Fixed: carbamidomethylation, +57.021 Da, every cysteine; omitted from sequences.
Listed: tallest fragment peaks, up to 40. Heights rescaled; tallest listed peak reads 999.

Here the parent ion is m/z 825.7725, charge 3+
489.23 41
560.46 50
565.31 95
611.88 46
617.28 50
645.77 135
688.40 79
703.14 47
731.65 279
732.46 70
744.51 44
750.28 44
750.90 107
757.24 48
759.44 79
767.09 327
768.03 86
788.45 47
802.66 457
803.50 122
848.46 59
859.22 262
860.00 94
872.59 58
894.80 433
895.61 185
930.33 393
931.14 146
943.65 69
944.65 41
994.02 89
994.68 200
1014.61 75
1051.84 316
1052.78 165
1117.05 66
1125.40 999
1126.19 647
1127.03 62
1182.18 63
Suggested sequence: ILFDQAALAAGDGLRDPADYVQR (firm, 99%)
Modifications: none; Precursor error: +16.3 ppm; Matched intensity: 67%; Cleavages seen: 15 of 22; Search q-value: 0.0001; Order not shown by the fragments: G13-L14, P17-D19, Y20-R23
Assigned peaks:
489.23 41 b4
560.46 50 y9^2
565.31 95 y4
611.88 46 ?
617.28 50 b5
645.77 135 y11^2
688.40 79 b6
703.14 47 y12^2
731.65 279 y13^2
732.46 70 ?
744.51 44 ?
750.28 44 ?
750.90 107 ?
757.24 48 b15^2
759.44 79 b7
767.09 327 y14^2
768.03 86 ?
788.45 47 ?
802.66 457 y15^2
803.50 122 ?
848.46 59 y7
859.22 262 y16^2
860.00 94 ?
872.59 58 b8
894.80 433 y17^2
895.61 185 ?
930.33 393 y18^2
931.14 146 ?
943.65 69 b9
944.65 41 b9+i
994.02 89 y19^2
994.68 200 ?
1014.61 75 b10
1051.84 316 y20^2
1052.78 165 ?
1117.05 66 ?
1125.40 999 y21^2
1126.19 647 ?
1127.03 62 ?
1182.18 63 ?

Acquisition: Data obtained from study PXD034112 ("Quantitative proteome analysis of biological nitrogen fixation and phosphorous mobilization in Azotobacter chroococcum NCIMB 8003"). Sample conditions: organism: Azotobacter chroococcum; strain: NCIMB 8003; material: cells. The protease here was trypsin. MS2 spectra: CID, acquired on Orbitrap Fusion. Fragment tolerance: 0.5 m/z.